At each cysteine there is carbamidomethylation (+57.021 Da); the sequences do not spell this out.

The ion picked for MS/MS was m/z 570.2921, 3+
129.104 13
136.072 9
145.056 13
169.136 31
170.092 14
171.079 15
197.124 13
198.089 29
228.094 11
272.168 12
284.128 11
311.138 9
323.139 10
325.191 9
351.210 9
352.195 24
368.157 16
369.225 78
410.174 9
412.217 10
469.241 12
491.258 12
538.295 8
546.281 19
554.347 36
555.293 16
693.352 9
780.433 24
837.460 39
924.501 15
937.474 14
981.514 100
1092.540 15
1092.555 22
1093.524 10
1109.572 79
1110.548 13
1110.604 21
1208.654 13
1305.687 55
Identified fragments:
y(2) +PR 272.168
y(3) +P 369.225
y(5) +GK 554.347
y(7) +PE 780.433
y(8) +G 837.460
y(9) +S 924.501
y(10) +G 981.514
y(10)^2+ 491.258
y(11) +Q 1109.572
y(11)^2+ 555.293
y(12) +V 1208.654
y(13) +P 1305.687
y(3)-NH3 352.195
y(11)-NH3 1092.540
y(11)-H2O^2+ 546.281
b(3)-H2O 198.089
internal PVQ 325.191
internal PEGK 412.217
internal PVQGS 469.241
Assignment: GSASTPVQGSGPEGKPPR
Match probability: 0.99
Explained intensity: 68%
Bonds covered: 10 of 17
Protein: ArfGAP with FG repeats 2 (AGFG2, G1SVK2)
Protein positions: 159-176
Taxon: Oryctolagus cuniculus

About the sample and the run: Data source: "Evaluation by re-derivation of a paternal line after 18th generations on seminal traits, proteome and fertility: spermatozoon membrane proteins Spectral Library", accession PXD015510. Species of origin: Oryctolagus cuniculus cuniculus. The sample: strain: paternal line R; material: spermatozoa. The sample was digested using trypsin. Instrument | TripleTOF 5600.